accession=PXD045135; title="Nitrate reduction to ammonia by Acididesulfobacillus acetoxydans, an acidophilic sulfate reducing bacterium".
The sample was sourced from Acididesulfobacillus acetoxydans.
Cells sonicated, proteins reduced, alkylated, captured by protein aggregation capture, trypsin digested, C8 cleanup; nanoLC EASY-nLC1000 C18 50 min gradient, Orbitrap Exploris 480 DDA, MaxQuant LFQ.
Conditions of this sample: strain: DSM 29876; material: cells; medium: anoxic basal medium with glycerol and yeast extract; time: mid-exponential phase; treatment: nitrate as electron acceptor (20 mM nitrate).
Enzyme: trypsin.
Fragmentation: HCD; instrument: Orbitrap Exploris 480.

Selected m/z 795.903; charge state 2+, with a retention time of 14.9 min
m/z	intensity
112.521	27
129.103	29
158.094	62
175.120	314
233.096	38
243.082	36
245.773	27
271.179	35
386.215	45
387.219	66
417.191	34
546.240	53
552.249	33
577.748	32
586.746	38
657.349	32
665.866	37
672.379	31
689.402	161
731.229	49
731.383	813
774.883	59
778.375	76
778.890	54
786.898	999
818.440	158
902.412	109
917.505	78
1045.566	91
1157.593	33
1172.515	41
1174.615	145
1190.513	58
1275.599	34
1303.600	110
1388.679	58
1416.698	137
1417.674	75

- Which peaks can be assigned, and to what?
  158.094 is y1-NH3 | 175.120 is y1 | 233.096 is a2 | 243.082 is b2-H2O | 271.179 is y2-NH3 | 417.191 is b3 | 546.240 is b4 | 552.249 is b9++ | 586.746 is b10-H2O++ | 657.349 is y11-NH3++ | 665.866 is y11++ | 672.379 is y6-NH3 | 689.402 is y6 | 731.383 is y12++ | 786.898 is precursor-H2O++ | 818.440 is y7 | 902.412 is b7 | 917.505 is y8 | 1045.566 is y9 | 1157.593 is y10-NH3 | 1172.515 is b10-H2O | 1174.615 is y10 | 1190.513 is b10 | 1303.600 is b11 | 1416.698 is b12

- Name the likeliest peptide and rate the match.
  EMREQVENSSLIR, probability 0.99

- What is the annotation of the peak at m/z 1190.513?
  mz=1190.513; ion=b10; description=the first 10 residues (EMREQVENSS), charge 1+

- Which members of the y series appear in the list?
  y1, y6, y7, y8, y9, y10, y11 and y12.

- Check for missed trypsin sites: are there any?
  1, namely after R3.